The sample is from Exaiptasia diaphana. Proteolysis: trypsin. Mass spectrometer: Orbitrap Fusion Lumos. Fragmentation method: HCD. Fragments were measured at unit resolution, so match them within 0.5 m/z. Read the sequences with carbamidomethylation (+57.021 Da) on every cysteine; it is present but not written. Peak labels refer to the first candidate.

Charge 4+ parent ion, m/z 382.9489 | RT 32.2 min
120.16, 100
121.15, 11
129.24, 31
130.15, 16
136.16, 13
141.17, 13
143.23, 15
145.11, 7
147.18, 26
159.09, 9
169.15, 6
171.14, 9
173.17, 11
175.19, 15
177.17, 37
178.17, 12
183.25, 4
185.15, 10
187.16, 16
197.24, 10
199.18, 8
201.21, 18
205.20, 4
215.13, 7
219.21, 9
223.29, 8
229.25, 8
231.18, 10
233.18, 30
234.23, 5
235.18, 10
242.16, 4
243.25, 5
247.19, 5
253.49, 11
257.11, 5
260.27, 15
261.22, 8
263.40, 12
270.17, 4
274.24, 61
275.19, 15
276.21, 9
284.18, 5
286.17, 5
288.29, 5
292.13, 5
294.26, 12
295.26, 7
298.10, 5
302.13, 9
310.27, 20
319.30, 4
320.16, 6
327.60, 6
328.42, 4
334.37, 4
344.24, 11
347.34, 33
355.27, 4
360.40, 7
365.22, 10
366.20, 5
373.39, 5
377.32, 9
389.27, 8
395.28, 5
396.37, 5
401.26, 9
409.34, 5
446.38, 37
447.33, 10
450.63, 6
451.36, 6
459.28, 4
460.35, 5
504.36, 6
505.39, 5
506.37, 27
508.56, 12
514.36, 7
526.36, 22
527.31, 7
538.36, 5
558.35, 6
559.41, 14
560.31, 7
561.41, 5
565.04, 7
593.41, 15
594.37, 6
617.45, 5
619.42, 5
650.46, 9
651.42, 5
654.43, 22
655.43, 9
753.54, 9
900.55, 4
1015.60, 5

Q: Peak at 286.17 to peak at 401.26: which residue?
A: Spacing 115.09 -> aspartate (D), residue mass 115.03.

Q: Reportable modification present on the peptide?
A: No modifications to list.

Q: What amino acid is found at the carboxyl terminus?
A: Arginine, written R.

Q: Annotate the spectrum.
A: 175.19 y(1) +R, 274.24 y(2) +V, 389.27 y(3) +D, 526.36 y(4) +H, 654.43 y(5) +K, 753.54 y(6) +V, 900.55 y(7) +F, 1015.60 y(8) +D, 508.56 y(8)(2+), 565.04 y(9)(2+) +L, 171.14 b(2) +VA, 286.17 b(3) +D, 401.26 b(4) +D, 514.36 b(5) +L, 143.23 a(2), 377.32 y(6)(2+) or y(9)(3+), 120.16 imm. F, 527.31 y(4)+i, 655.43 y(5)+i

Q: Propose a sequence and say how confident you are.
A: {"VADDLDFVKHDVR": "very strong"}

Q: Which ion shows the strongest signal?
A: The peak at m/z 120.16 is assigned to imm. F, which represents the immonium ion of phenylalanine.